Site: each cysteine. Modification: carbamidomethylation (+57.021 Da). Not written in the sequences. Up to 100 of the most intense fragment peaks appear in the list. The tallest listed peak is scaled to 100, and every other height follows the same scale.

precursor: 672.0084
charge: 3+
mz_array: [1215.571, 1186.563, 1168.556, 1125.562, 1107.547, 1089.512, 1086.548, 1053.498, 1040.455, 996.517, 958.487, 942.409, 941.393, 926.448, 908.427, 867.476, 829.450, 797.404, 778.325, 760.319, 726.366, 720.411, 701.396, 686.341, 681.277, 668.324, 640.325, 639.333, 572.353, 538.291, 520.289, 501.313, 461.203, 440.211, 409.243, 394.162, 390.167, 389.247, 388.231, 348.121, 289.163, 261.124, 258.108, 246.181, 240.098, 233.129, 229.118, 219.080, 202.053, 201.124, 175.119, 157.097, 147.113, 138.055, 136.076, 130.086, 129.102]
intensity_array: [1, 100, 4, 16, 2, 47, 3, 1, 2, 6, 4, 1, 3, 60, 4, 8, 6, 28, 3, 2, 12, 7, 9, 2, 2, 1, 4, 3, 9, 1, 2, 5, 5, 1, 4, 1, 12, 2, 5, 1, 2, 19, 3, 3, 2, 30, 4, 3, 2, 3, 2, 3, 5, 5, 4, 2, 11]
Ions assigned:
175.12: y1
289.16: y2
388.23: y3
501.31: y4
572.35: y5
701.40: y6
829.45: y7
958.49: y8
1086.55: y9
229.12: b2
686.34: b6
668.32: b6-H2O
1168.56: b10-NH3
201.12: a2
Peptide matches:
- VELENTLEQEQEALVNR [90%]
Modified residues: none
Monoisotopic mass: 2013.0015 Da
Bond coverage: 11 of 16
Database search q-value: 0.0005
Precursor neutral mass: 2013.003 Da

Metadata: The study covers Spodoptera frugiperda and Trichoplusia ni. Digestion of the proteins employed trypsin. Fragments with a clear isotope pattern were recalculated as singly charged ions.